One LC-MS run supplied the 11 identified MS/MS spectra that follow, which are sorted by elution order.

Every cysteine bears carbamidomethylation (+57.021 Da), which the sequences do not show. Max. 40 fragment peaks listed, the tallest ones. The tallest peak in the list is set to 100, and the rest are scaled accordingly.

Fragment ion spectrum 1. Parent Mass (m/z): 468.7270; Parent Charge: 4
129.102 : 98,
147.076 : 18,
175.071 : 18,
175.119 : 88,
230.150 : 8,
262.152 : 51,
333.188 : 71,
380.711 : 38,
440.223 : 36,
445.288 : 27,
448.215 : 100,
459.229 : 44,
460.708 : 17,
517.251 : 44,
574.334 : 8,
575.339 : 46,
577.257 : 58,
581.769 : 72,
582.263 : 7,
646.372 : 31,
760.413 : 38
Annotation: {"y1 +R": 175.119, "y2 +S": 262.152, "y3 +A": 333.188, "y4 +D": 448.215, "y5 +E": 577.257, "b2 +TK": 230.150, "b8++": 440.223, "SS-CO internal": 147.076, "SS internal": 175.071}
Match: TKQGQAHQISSEEDASR
P(correct): 90%
Close rivals: n/a
Bonds covered: 7 of 16 | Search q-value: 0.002 | Taxon: Pseudomonas putida | Neutral mass: 1870.879 Da

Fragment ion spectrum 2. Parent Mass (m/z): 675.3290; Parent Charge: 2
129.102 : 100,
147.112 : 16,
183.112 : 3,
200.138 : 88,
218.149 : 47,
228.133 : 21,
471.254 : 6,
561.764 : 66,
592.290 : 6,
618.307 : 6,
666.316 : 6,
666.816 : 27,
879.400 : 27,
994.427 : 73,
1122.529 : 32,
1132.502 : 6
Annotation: {"y1 +K": 147.112, "y2 +A": 218.149, "y6": 592.290, "y9 +GTE": 879.400, "y10 +D": 994.427, "y11 +K": 1122.529, "y11++": 561.764, "y12++ +L": 618.307, "b2 +NL": 228.133, "b4 +KD": 471.254, "b11": 1132.502, "y1-H2O": 129.102, "a2": 200.138, "parent-H2O++": 666.316, "parent-NH3++": 666.816}
Match: NLKDGTESATDAK
P(correct): 99%
Close rivals: n/a
Bonds covered: 7 of 12 | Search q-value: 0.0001 | Taxon: Pseudomonas putida | Neutral mass: 1348.643 Da

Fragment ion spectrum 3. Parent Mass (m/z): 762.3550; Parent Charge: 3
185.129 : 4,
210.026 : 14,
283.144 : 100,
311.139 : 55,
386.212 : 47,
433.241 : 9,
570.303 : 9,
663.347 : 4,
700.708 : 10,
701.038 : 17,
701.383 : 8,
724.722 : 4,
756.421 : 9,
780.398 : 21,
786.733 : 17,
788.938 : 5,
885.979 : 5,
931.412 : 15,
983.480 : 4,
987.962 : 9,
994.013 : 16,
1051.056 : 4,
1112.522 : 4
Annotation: {"y4": 433.241, "y5 +H": 570.303, "y9": 983.480, "y10 +E": 1112.522, "y16++": 931.412, "y17++ +I": 987.962, "b2 +FY": 311.139, "a2": 283.144}
Match: FYISQEQNYENGELHGTQK
P(correct): 90%
Close rivals: n/a
Bonds covered: 6 of 18 | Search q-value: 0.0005 | Taxon: Pseudomonas putida | Neutral mass: 2284.043 Da

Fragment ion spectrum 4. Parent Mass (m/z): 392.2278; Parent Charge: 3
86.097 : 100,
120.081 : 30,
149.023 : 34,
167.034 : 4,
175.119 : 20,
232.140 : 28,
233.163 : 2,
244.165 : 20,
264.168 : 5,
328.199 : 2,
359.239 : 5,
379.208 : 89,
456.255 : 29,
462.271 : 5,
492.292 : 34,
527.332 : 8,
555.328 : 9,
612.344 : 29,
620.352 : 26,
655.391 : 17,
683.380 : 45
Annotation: {"y1 +R": 175.119, "y2 +G": 232.140, "y3 +F": 379.208, "y4 +L": 492.292, "y6 +GA": 620.352, "b4": 456.255, "b5 +V": 555.328, "b6 +G": 612.344, "b7 +A": 683.380, "b2-NH3++": 120.081, "a5": 527.332, "a7": 655.391, "imm. L/I": 86.097}
Match: VREAVGALFGR
P(correct): 99%
Close rivals: n/a
Bonds covered: 7 of 10 | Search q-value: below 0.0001 | Taxon: Pseudomonas putida | Neutral mass: 1173.662 Da

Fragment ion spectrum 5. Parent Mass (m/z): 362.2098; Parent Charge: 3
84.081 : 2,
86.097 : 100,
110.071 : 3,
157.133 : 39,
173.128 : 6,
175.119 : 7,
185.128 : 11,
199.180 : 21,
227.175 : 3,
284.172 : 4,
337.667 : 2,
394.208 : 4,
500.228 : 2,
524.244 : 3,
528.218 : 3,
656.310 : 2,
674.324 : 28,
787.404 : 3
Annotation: {"y2 +HK": 284.172, "y6": 674.324, "y6++": 337.667, "y7 +I": 787.404, "y7++": 394.208, "b2 +LL": 227.175, "y6-H2O": 656.310, "a2": 199.180, "LA-CO internal": 157.133, "LA internal": 185.128, "imm. K-NH3": 84.081, "imm. L/I": 86.097, "imm. H": 110.071}
Match: LLAIGGEFHK
P(correct): 90%
Close rivals: n/a
Bonds covered: 4 of 9 | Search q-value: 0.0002 | Taxon: Pseudomonas putida | Neutral mass: 1083.608 Da

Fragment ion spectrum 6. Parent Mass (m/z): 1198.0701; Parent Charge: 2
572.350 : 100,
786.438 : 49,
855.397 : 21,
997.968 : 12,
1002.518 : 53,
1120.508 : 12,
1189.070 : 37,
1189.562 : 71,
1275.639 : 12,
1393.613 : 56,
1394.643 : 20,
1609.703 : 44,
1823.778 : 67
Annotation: {"y5": 572.350, "y7 +VD": 786.438, "y9 +TD": 1002.518, "y12 +ASD": 1275.639, "y15++ +YRD": 855.397, "y18++ +GVE": 997.968, "b10": 1120.508, "b13 +ASD": 1393.613, "b15 +TD": 1609.703, "b17 +VD": 1823.778, "parent-H2O++": 1189.070, "parent-NH3++": 1189.562}
Match: ALSEGVEYRDASDTDVDVALNR
P(correct): 90%
Close rivals: n/a
Bonds covered: 6 of 21 | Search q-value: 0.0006 | Taxon: Pseudomonas putida | Neutral mass: 2394.126 Da

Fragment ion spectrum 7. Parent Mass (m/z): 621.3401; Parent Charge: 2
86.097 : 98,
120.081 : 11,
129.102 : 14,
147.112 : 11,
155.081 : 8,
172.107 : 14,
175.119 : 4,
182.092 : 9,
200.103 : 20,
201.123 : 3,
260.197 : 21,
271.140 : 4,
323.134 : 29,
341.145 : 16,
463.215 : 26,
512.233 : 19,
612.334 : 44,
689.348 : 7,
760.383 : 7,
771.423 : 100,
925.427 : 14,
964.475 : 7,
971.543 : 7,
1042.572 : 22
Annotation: {"y1 +K": 147.112, "y2 +L": 260.197, "y7": 771.423, "y9 +SL": 971.543, "y10 +A": 1042.572, "b2 +QA": 200.103, "b3 +A": 271.140, "y1-H2O": 129.102, "b2-H2O": 182.092, "b4-NH3": 341.145, "b10-H2O": 964.475, "a2": 172.107, "parent-H2O++": 612.334, "SL internal": 201.123, "PEVAD internal": 512.233, "imm. L/I": 86.097}
Match: QAASLPEVADLK
P(correct): 90%
Close rivals: n/a
Bonds covered: 5 of 11 | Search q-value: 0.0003 | Taxon: Pseudomonas putida | Neutral mass: 1240.666 Da

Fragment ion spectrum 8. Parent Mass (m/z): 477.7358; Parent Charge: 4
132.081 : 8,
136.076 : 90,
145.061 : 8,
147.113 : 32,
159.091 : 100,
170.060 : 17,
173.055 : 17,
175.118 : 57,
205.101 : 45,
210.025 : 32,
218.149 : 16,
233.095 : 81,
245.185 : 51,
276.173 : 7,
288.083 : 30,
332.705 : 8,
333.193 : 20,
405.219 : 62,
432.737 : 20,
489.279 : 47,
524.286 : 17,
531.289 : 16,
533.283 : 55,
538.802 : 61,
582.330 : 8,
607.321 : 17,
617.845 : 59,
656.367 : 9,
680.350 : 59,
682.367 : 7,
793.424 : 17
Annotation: {"y1 +K": 147.113, "y2 +A": 218.149, "y6": 656.367, "y7 +H": 793.424, "y8++ +A": 432.737, "y9++ +L": 489.279, "y11++ +SV": 582.330, "y12++ +A": 617.845, "y13++ +E": 682.367, "b2 +GD": 173.055, "b3 +D": 288.083, "y5-H2O++": 276.173, "a2": 145.061, "imm. W": 159.091}
Match: GDDAWEASVLAHSHTLAK
P(correct): 99%
Close rivals: n/a
Bonds covered: 11 of 17 | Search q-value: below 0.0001 | Taxon: Pseudomonas putida | Neutral mass: 1906.914 Da

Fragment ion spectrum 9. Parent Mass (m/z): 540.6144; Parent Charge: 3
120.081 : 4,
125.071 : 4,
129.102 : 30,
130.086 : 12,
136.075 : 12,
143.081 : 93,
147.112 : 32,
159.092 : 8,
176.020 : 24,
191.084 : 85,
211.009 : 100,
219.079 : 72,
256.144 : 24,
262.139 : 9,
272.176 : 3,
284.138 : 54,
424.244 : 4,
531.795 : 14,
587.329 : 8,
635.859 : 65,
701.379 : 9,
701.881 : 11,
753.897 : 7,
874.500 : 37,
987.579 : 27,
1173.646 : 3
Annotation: {"y1 +K": 147.112, "y2 +D": 262.139, "y8": 874.500, "y9 +I": 987.579, "y10++ +W": 587.329, "y11++ +P": 635.859, "y11+++": 424.244, "y12++ +M": 701.379, "b2 +SM": 219.079, "y1-H2O": 129.102, "y1-NH3": 130.086, "a2": 191.084, "PW-CO internal": 256.144, "PW internal": 284.138, "imm. W": 159.092, "y12++ iso1": 701.881}
Match: SMMPWISANKIVDK
P(correct): 99%
Close rivals: n/a
Bonds covered: 7 of 13 | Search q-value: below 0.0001 | Taxon: Pseudomonas putida | Neutral mass: 1618.821 Da

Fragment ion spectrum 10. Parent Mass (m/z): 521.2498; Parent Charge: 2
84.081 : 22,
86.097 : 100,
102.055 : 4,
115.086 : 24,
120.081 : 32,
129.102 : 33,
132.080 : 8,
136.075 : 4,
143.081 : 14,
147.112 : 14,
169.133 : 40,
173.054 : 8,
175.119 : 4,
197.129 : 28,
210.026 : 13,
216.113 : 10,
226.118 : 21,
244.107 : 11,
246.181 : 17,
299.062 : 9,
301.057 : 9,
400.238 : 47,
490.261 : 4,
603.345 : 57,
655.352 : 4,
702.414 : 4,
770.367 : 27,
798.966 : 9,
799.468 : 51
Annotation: {"y1 +K": 147.112, "y2 +V": 246.181, "y5 +FFD": 655.352, "y6 +D": 770.367, "b2 +DG": 173.054, "y1-H2O": 129.102, "y4-H2O": 490.261, "imm. K-NH3": 84.081, "imm. F": 120.081}
Match: DGVDFFDVK
P(correct): 99%
Close rivals: n/a
Bonds covered: 5 of 8 | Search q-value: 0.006 | Taxon: Pseudomonas putida | Neutral mass: 1040.485 Da

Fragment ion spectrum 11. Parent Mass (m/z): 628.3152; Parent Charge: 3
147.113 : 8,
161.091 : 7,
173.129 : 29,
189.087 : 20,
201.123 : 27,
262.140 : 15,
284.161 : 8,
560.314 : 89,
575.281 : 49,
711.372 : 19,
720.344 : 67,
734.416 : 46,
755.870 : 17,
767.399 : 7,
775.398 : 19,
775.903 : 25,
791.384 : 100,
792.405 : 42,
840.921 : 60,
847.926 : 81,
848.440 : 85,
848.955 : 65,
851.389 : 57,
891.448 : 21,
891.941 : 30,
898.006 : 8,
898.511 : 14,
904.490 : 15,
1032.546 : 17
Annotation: {"y6": 560.314, "y7 +C": 720.344, "y8 +M": 851.389, "y13++": 755.870, "y14++ +A": 791.384, "y15++ +L": 847.926, "b2 +ST": 189.087, "b8": 904.490, "b9 +Q": 1032.546, "b3-H2O": 284.161, "a2": 161.091, "LS-CO internal": 173.129, "LS internal": 201.123}
Match: STLADRFIQMCGGLSAR
P(correct): 90%
Close rivals: n/a
Bonds covered: 7 of 16 | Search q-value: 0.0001 | Taxon: Pseudomonas putida | Neutral mass: 1881.924 Da

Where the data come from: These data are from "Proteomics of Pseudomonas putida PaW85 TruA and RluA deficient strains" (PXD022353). The material is from Pseudomonas putida KT2440. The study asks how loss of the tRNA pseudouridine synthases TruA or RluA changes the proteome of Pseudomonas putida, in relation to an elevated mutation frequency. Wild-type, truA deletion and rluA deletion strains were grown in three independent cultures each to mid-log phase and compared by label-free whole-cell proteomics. Recorded for this sample: strain: PaW85 (KT2440 isogenic); material: whole cells; genotype: rluA deletion; medium: M9 glucose + casamino acids; time: mid-log phase. Peptides were produced with trypsin as the protease. Instrument | LTQ Orbitrap XL.